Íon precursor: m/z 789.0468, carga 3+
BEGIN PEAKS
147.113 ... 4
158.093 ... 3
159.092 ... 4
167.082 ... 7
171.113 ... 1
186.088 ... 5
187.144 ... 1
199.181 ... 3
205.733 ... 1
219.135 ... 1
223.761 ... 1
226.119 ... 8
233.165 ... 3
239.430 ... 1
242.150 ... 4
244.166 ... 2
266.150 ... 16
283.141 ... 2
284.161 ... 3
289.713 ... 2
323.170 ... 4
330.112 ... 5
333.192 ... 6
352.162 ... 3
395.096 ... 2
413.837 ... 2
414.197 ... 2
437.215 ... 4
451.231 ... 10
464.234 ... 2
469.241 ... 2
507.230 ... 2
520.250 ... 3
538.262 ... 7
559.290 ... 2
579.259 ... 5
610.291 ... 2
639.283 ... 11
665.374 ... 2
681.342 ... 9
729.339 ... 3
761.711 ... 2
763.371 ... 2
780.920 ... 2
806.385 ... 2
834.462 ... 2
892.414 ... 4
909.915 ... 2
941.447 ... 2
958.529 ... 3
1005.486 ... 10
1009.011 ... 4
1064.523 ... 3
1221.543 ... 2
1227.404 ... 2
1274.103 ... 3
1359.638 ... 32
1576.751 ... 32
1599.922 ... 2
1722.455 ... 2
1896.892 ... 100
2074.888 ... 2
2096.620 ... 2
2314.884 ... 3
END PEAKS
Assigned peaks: 147.113 y_1+, 158.093 a_2+, 159.092 imm. W, 186.088 b_2+, 226.119 PQ internal, 266.150 PSV-H2O internal, 283.141 b_3+, 284.161 PSV internal, 323.170 PPQ internal, 333.192 y_2+, 352.162 b_4-H2O+, 437.215 PPQN internal, 451.231 b_5-H2O+, 464.234 y_3+, 469.241 b_5+, 538.262 PPQNT internal, 579.259 y_4+, 806.385 y_6+, 1005.486 y_8+, 1359.638 y_11+, 1896.892 y_16+
Top hit: NAPSVPPQNTPQEAQQVDMWK
Posterior probability: 99%
Elemental formula: C102H157N29O34S
Calculated monoisotopic mass: 2364.1168 Da
Matched intensity: 60%
Cleavages seen: 10 of 20
Source protein: Cleavage stimulation factor subunit 3 (Cstf3, Q99LI7)
Location: 233-253
Organism: Mus musculus
Neutral mass: 2364.119 Da
Residues the ladder does not order: N1-A2, S4-V5, P6-T10, P11-E13, A14-Q15, Q16-V17

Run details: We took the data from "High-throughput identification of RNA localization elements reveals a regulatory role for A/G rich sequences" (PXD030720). Sample source (organism): Mus musculus. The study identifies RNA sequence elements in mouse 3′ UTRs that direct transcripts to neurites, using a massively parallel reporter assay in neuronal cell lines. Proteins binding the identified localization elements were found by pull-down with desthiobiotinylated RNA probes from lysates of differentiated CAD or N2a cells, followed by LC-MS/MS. The sample: material: RNA pull-down eluate from differentiated neuronal cell lysate; extract: desthiobiotinylated RNA affinity purification. Proteolytic enzyme: trypsin. Run on Q Exactive HF. Multiply charged fragments may be listed at their singly charged m/z, since the data were charge-deconvoluted.